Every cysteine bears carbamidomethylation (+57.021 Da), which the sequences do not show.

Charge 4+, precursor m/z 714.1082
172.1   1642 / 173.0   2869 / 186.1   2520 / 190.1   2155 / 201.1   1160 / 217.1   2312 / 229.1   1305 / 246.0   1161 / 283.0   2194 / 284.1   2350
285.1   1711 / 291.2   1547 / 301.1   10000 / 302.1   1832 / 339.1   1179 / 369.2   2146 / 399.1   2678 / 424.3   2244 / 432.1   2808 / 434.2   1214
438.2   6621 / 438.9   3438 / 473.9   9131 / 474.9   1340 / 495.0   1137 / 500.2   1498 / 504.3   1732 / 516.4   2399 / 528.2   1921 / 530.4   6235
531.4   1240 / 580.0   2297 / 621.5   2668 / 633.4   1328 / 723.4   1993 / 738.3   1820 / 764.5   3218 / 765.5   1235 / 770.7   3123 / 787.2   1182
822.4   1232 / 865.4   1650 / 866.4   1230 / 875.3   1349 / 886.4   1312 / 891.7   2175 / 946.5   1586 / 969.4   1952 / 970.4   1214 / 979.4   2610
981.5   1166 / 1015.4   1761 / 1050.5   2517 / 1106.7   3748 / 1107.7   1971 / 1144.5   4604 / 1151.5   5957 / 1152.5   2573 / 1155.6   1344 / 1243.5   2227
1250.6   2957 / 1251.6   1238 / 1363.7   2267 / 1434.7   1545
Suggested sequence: DGQMLPGEDEPLHALVTANTMENVK[Label:13C(6)15N(2)]K[Label:13C(6)15N(2)] (99%)
Modifications: a heavy SILAC label on K25 and a heavy SILAC label on K26
Formula: C108[13C]12H197N29[15N]4O42S2
Calculated monoisotopic mass: 2852.4019 Da
Matched intensity: 41%
Protein's organism: Homo sapiens
Neutral mass: 2852.404 Da
Annotated peaks:
301.1	b3
1151.5	y10
1106.7	y20++
764.5	y6
770.7	y21+++
1250.6	y11
173.0	b2
432.1	b4
979.4	y8
1152.5	y10 13C
1050.5	y9
284.1	b3-NH3
1363.7	y12
283.0	b3-H2O
891.7	y16++
738.3	y20+++
504.3	y4
865.4	y7
291.2	y2
1434.7	y13
633.4	y5
1251.6	y11 13C
765.5	y6 13C

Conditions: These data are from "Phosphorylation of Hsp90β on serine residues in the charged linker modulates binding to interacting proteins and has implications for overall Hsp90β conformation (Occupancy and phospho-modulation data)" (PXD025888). Species: Homo sapiens. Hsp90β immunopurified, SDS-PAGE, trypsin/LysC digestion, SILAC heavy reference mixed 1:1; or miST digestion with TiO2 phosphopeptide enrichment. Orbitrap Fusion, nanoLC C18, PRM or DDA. The spectra were recorded on Orbitrap Fusion. Fragment m/z values are accurate only to about 0.5.